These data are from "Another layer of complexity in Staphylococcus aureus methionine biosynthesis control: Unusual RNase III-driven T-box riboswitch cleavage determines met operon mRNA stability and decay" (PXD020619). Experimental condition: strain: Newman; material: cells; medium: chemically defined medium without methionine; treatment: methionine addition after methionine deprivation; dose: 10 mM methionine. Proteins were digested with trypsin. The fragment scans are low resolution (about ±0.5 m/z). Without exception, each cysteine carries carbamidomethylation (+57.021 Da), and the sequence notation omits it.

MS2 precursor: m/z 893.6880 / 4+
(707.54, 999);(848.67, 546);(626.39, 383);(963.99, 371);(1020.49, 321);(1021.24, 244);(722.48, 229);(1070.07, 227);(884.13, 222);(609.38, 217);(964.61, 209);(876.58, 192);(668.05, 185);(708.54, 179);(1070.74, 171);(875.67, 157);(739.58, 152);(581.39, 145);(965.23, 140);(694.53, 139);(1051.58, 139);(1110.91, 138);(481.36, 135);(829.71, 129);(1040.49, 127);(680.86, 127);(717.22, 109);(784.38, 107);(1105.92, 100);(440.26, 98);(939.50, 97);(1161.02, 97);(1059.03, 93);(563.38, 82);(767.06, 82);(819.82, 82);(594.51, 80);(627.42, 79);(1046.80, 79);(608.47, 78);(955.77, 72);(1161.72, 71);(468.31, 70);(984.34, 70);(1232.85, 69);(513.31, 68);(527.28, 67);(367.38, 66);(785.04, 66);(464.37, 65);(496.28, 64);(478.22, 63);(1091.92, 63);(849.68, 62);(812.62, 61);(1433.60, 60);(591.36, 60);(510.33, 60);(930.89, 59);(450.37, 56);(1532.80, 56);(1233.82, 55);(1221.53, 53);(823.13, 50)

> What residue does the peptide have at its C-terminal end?
Lysine, written K.

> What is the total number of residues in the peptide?
Residues: 33.

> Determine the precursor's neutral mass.
With 1.00728 as the proton mass, (m/z − 1.00728) × 4 = 3570.723 Da.

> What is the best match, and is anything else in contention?
AGEYSDCHDADLVVICAGAAQK[Label:13C(6)15N(2)]PGETR[Label:13C(6)15N(4)]LDLVSK[Label:13C(6)15N(2)] - almost certain, 98%

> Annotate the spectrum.
668.05 b12++
680.86 y19+++
717.22 b13++
767.06 b14++
784.38 y14++ or y22+++
848.67 y7 or y16++
884.13 y17++
963.99 y18++
1020.49 y19++
1040.49 b29+++
1051.58 y29+++
1070.07 y20++
1105.92 y30+++
1110.91 y21-H2O++ or b31+++
1221.53 b11
1232.85 y11
1433.60 b13

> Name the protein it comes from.
L-lactate dehydrogenase 1 (ldh1, A6QDL6), residues 66 to 98.

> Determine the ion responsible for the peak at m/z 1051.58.
m/z 1051.58 = y29+++; the last 29 residues (SDCHDADLVVICAGAAQKPGETRLDLVSK), charge 3+.

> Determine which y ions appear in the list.
y11, y17, y18, y19, y20, y29 and y30.